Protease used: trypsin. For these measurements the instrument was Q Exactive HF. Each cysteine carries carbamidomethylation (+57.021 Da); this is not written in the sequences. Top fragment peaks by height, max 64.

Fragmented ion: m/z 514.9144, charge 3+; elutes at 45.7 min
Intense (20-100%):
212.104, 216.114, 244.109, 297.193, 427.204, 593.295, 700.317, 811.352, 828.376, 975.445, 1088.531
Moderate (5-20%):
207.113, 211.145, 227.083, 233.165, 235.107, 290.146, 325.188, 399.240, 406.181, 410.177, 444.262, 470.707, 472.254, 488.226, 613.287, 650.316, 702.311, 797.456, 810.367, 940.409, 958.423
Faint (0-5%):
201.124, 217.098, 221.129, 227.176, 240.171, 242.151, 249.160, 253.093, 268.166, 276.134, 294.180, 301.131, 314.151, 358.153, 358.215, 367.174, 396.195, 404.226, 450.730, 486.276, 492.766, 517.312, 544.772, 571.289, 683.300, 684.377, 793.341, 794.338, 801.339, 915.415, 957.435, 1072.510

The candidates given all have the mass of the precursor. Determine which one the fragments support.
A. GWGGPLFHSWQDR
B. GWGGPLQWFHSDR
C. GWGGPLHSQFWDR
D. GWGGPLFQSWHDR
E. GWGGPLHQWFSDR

The peptide is GWGGPLFQSWHDR (D).

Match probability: 99%
Ions assigned: 290.146: y2, 427.204: y3, 613.287: y4, 700.317: y5, 828.376: y6, 975.445: y7, 488.226: y7(2+), 1088.531: y8, 544.772: y8(2+), 593.295: y9(2+), 650.316: y11(2+), 244.109: b2, 301.131: b3, 358.153: b4, 410.177: y3-17, 810.367: y6-18, 811.352: y6-17, 406.181: y6-17(2+), 957.435: y7-18, 958.423: y7-17, 216.114: a2, 211.145: internal-PL, 212.104: internal-GGP, 253.093: internal-HD, 268.166: internal-GPL, 276.134: internal-FQ, 325.188: internal-GGPL, 358.215: internal-PLF, 486.276: internal-PLFQ